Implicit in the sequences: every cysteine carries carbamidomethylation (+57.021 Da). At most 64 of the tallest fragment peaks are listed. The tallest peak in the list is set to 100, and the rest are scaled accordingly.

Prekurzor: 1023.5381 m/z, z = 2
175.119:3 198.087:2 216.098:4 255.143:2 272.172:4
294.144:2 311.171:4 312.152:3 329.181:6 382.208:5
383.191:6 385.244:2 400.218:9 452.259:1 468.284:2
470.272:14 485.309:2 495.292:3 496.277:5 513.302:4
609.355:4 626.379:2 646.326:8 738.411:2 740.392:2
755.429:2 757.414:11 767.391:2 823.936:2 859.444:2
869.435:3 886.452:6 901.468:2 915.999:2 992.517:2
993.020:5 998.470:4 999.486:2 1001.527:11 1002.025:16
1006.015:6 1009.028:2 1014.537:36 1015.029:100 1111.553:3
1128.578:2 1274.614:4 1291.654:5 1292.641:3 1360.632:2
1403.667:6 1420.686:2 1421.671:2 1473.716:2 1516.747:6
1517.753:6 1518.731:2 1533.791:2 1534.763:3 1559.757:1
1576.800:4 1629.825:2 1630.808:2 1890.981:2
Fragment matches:
  175.119 y1 +R
  272.172 y2 +P
  470.272 y4 +PT
  757.414 y6 +MR
  886.452 y7 +E
  1128.578 y9 +LE
  1291.654 y10 +Y
  646.326 y10^2+
  1533.791 y12 +IE
  767.391 y12^2+
  823.936 y13^2+ +I
  859.444 y14^2+ +A
  915.999 y15^2+ +L
  216.098 b2 +QS
  329.181 b3 +L
  400.218 b4 +A
  513.302 b5 +I
  626.379 b6 +I
  755.429 b7 +E
  1420.686 b12
  1576.800 b13 +R
  255.143 y2-NH3
  452.259 y4-H2O
  740.392 y6-NH3
  869.435 y7-NH3
  998.470 y8-NH3
  1111.553 y9-NH3
  1274.614 y10-NH3
  1516.747 y12-NH3
  1629.825 y13-NH3
  198.087 b2-H2O
  311.171 b3-H2O
  312.152 b3-NH3
  382.208 b4-H2O
  383.191 b4-NH3
  495.292 b5-H2O
  496.277 b5-NH3
  609.355 b6-NH3
  738.411 b7-NH3
  901.468 b8-NH3
  1403.667 b12-NH3
  1559.757 b13-NH3
  485.309 a5
  1014.537 precursor-H2O^2+
  1015.029 precursor-NH3^2+
  385.244 SLAI internal
  1517.753 y12-NH3 M+1
Sequence: QSLAIIEYLEEMRPTPR
Match confidence: 99%
Other possibilities: none
Elemental formula: C90H148N24O28S
Mass error: +0.0 ppm
Share of listed intensity explained: 83%
Observed mass: 2045.062 Da
Residues whose order the peaks leave open: Q1-S2, L9-E10, P14-T15

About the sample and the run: Organism(s): Homo sapiens. Note that fragmentation was by HCD.